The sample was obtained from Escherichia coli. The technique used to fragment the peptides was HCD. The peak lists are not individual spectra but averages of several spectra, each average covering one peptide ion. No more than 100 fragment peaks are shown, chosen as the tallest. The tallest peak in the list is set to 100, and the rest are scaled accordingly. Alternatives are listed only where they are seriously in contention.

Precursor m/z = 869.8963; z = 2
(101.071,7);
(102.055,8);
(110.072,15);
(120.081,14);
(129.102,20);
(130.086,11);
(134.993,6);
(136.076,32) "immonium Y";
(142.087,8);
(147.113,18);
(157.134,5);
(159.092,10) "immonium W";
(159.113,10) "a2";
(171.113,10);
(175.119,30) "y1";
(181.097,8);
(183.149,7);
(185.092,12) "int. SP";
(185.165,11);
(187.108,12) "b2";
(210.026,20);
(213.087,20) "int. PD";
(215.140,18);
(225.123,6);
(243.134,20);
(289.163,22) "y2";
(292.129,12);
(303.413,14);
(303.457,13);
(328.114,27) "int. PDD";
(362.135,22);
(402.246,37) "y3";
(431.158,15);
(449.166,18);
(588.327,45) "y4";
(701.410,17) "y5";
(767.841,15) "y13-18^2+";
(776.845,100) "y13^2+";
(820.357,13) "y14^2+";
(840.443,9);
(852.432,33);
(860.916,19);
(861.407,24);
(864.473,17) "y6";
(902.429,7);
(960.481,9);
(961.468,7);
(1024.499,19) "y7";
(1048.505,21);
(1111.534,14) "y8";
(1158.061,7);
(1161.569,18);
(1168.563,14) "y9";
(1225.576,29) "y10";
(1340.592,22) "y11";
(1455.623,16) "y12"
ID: VSPDDGGSC[+57.0215]YLWLNR, 99%
Mods: carbamidomethylation on C9 | Chemical formula: C75H111N21O25S | Intensity explained: 54% | Backbone bonds with an ion: 14 of 14 | Order taken from the database: none